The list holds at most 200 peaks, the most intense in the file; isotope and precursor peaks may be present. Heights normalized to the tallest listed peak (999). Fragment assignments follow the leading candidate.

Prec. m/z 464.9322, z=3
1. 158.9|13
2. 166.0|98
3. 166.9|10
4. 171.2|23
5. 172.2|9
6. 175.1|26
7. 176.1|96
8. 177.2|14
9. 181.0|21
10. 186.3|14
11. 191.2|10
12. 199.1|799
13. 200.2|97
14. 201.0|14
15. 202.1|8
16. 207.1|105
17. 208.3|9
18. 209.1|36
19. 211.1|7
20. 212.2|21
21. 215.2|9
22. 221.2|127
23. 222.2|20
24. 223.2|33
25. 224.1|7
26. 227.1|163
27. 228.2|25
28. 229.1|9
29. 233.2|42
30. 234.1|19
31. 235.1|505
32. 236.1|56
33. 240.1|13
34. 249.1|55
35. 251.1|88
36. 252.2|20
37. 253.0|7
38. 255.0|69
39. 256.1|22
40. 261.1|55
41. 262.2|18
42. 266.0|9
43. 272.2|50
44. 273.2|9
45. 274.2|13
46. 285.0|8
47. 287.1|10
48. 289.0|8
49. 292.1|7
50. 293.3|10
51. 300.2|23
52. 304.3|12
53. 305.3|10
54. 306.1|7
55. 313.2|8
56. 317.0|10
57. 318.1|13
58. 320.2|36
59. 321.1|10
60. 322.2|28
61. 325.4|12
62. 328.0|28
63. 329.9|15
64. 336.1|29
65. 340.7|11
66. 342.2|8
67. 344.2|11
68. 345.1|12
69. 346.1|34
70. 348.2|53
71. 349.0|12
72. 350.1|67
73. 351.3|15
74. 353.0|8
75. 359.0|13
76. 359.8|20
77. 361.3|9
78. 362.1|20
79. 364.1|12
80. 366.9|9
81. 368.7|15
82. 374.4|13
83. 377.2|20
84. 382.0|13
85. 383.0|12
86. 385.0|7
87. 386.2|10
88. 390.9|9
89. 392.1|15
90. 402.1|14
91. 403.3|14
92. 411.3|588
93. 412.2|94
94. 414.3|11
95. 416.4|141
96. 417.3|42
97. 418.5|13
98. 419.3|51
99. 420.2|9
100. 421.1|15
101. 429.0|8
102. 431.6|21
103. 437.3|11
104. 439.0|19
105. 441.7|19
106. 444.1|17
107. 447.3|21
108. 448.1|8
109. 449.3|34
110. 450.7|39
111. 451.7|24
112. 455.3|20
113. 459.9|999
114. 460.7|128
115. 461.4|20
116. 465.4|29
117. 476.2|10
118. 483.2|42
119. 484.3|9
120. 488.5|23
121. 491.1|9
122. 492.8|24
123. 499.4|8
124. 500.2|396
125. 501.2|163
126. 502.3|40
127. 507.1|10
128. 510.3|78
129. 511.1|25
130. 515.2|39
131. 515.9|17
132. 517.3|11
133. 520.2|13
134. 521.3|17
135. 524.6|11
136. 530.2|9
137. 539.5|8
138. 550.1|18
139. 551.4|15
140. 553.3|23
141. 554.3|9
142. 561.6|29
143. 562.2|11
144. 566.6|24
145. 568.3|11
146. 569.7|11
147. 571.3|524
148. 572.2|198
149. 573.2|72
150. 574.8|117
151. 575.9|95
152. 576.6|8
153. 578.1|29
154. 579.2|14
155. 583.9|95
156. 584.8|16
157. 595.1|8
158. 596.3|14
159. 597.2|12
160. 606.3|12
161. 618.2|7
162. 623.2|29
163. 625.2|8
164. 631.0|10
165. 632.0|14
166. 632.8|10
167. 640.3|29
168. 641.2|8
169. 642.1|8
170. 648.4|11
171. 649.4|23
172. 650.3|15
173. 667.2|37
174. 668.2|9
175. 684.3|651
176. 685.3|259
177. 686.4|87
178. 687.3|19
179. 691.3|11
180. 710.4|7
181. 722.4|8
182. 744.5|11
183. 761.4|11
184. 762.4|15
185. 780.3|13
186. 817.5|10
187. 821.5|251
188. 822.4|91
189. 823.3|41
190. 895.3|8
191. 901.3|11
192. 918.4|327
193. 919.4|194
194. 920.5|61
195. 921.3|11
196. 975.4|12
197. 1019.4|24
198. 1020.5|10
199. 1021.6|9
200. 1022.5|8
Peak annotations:
175.1 → y1 +R
272.2 → y2 +P
500.2 → y4 +PM
251.1 → y4²⁺
571.3 → y5 +A
684.3 → y6 +L
821.5 → y7 +H
411.3 → y7²⁺
918.4 → y8 +P
459.9 → y8²⁺
510.3 → y9²⁺ +T
583.9 → y10²⁺ +F
640.3 → y11²⁺ +I
227.1 → b2 +II
255.0 → y2-NH3
483.2 → y4-NH3
574.8 → y10-H2O²⁺
199.1 → a2
484.3 → y4-NH3 iso1
501.2 → y4 iso1
685.3 → y6 iso1
919.4 → y8 iso1
Best match: IIFTPHLAPMPR
P(correct): 99%
Elemental formula: C66H105N17O14S
Calculated mass: 1391.7748 Da
Error: +0.0 ppm
Intensity explained: 55%
Bonds covered: 10 of 11
Measured neutral mass: 1391.775 Da
Order taken from the database: P9-M10

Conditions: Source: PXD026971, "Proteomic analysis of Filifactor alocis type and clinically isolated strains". Organism of origin: Filifactor alocis. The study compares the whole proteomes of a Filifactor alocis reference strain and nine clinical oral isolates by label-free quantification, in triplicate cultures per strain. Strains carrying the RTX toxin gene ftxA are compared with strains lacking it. Sample details: material: cells; medium: fastidious anaerobe agar; time: 3 days; extract: tryptic digest (PreOmics iST). Digestion: trypsin. Fragmentation was carried out by HCD, with Orbitrap Fusion as the instrument. Fragment tolerance: 0.5 m/z.